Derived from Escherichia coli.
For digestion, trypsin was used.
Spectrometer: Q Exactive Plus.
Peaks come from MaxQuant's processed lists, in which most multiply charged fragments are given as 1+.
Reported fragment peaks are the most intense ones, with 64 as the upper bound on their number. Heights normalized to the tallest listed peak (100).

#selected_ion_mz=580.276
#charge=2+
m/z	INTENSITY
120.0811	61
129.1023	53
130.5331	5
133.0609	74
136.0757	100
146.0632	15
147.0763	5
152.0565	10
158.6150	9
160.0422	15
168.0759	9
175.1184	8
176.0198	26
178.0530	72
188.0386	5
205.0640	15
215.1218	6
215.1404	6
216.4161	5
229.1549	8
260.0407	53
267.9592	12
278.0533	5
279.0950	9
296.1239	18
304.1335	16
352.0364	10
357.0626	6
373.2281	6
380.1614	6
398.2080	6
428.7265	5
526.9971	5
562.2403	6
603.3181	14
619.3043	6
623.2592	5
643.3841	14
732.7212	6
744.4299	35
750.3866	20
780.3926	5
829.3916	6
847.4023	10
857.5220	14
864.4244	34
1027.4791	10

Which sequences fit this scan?
KLMTEFNYN (very high, 99%)

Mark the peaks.
120.08 → F immonium
133.06 → y1
136.08 → Y immonium
279.10 → y2-NH3
296.12 → y2
373.23 → b3
603.32 → b5
750.39 → b6
847.40 → b7-NH3
864.42 → b7
1027.48 → b8

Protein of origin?
Large ribosomal subunit protein uL5 (rplE, P62401), residues 15 to 23.

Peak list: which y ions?
y1 and y2.

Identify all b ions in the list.
b3, b5, b6, b7 and b8.

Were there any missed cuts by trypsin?
missed=1; after K1.